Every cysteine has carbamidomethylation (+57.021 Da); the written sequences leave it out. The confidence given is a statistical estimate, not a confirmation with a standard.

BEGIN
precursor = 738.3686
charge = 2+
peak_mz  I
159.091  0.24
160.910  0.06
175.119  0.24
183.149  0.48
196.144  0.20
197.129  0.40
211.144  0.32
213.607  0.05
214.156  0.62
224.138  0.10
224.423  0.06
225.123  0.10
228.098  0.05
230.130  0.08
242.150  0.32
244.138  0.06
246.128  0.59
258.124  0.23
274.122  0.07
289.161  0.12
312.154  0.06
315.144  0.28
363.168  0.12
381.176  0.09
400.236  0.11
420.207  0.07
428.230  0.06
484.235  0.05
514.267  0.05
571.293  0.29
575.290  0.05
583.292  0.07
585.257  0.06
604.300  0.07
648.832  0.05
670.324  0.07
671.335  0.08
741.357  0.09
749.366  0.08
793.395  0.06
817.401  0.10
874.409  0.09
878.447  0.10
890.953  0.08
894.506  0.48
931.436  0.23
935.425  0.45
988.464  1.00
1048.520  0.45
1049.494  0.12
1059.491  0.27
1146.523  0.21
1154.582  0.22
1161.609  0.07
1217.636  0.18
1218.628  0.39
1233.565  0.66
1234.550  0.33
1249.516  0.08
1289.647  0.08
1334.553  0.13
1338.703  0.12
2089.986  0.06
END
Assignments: 420.207 [y4], 749.366 [y7 +SLE], 935.425 [y9 +GE], 1048.520 [y10 +I], 1161.609 [y11 +I], 1218.628 [y12 +G], 1289.647 [y13 +A], 258.124 [b2 +WA], 315.144 [b3 +G], 428.230 [b4 +I], 230.130 [a2], 400.236 [a4], 242.150 [AGI internal], 159.091 [W immonium]
Candidates:
  WAGIIGESLESADK (90%)
PTMs: none; Formula: C65H102N16O23; Precursor error: -5.2 ppm; Explained intensity: 24%; Bonds covered: 7 of 13; Measured neutral mass: 1474.723 Da; Order not shown by the fragments: G6-E7, S8-E10, S11-K14

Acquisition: Organism: Verticillium dahliae JR2. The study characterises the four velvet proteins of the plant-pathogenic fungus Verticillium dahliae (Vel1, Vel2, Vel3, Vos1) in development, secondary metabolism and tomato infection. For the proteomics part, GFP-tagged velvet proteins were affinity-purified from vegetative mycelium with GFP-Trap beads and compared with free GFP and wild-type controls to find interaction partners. Sample details: strain: JR2; material: mycelium; medium: potato dextrose medium; time: 72 h growth; extract: GFP-Trap affinity pull-down. Peptides were produced with trypsin as the protease. Instrument | Q Exactive HF. Fragment peaks have been charge-reduced to 1+ wherever their charge could be determined.